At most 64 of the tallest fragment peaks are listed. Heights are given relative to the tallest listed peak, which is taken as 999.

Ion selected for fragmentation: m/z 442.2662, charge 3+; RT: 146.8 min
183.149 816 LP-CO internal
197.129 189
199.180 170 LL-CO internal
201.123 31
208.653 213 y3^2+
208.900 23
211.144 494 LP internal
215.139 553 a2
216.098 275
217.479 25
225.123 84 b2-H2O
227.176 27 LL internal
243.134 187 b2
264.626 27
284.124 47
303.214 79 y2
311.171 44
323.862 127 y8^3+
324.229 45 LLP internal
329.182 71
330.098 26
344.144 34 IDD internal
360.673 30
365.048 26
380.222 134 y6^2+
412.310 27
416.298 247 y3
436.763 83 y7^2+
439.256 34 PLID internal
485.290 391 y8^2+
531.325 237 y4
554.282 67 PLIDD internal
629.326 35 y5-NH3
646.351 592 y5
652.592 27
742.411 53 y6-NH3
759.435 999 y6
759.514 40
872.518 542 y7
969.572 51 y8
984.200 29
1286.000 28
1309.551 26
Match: ELLPLIDDLKR (99%)
Modifications: none; Monoisotopic mass: 1323.7762 Da; Precursor error: +0.4 ppm; Intensity explained: 86%; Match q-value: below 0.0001; Organism: Chlorobaculum tepidum; Observed mass: 1323.777 Da

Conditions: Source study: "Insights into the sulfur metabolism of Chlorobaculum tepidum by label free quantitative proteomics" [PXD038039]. The sample originates from Chlorobaculum tepidum TLS. The sample: material: whole cell lysate; time: 40 hours post incubation. Proteolysis was carried out with trypsin. Note that fragmentation was by HCD.